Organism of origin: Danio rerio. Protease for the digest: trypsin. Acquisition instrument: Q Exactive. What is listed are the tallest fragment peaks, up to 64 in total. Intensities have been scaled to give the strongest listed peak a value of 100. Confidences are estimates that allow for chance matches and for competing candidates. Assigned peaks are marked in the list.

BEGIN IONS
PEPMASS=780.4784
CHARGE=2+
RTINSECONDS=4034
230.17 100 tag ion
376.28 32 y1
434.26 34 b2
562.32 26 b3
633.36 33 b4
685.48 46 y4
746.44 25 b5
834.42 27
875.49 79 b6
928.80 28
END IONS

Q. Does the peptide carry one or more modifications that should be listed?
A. Yes. Reportable: a TMT 6/10/11-plex tag on the N-terminus and a TMT 6/10/11-plex tag on K10.

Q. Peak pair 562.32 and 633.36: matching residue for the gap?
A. The distance between the peaks is 71.04, which fits the residue mass of alanine (A), 71.04.

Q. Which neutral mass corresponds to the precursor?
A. Computed: 1558.942 Da. Method: (m/z − 1.00728) × 2.

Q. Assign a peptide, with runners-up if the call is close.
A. (+229.16)-GFQALEPVLK(+229.16) (0.99)

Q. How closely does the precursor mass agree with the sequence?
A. Calculated m/z 780.4817 implies an error of -4.2 ppm.

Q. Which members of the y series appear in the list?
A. y1 and y4.

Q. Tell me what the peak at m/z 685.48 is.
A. What appears at m/z 685.48 is y4, namely the last 4 residues (PVLK), charge 1+.